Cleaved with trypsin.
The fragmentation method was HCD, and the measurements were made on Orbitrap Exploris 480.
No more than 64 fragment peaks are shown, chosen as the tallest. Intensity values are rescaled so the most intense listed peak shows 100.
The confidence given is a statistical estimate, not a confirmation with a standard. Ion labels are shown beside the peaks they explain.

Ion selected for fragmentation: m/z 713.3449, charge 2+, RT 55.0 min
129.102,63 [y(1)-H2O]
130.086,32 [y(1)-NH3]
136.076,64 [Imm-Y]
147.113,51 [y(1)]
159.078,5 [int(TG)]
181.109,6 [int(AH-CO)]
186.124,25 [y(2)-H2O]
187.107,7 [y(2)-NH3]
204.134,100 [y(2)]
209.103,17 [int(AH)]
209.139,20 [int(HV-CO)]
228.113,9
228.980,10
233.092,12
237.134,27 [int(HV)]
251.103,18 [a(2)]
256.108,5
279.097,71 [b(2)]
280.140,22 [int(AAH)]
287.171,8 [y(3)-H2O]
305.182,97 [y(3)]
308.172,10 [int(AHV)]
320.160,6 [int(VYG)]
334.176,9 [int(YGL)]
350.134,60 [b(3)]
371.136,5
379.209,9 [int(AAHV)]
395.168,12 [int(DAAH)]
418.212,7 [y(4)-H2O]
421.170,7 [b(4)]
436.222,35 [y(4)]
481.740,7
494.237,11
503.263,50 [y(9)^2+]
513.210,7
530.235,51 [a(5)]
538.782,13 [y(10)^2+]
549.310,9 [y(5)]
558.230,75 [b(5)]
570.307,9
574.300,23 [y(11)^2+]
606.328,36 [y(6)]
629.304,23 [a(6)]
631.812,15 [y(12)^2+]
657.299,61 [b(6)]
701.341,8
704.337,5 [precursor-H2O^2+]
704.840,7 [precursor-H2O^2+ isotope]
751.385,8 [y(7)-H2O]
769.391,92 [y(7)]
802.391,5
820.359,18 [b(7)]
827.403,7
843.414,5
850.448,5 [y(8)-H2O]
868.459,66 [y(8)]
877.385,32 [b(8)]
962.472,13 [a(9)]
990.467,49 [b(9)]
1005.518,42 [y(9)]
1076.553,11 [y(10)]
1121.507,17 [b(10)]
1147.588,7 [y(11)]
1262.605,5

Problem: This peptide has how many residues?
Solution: The peptide is 13 residues long.

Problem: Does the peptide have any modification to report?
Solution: No, none to report.

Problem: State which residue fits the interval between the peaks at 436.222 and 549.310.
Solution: The gap comes to 113.088. The residue that fits is leucine or isoleucine (L/I), residue mass 113.084.

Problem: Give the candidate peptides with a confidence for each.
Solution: YDAAHVYGLMTGK
P(correct): 99%
Could also be: none close

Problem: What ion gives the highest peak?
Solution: The peak at m/z 204.134 belongs to y(2), i.e. the last 2 residues (GK), charge 1+.

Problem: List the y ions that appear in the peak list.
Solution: y1, y2, y3, y4, y5, y6, y7, y8, y9, y10, y11 and y12.

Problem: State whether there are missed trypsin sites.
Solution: No missed cleavages.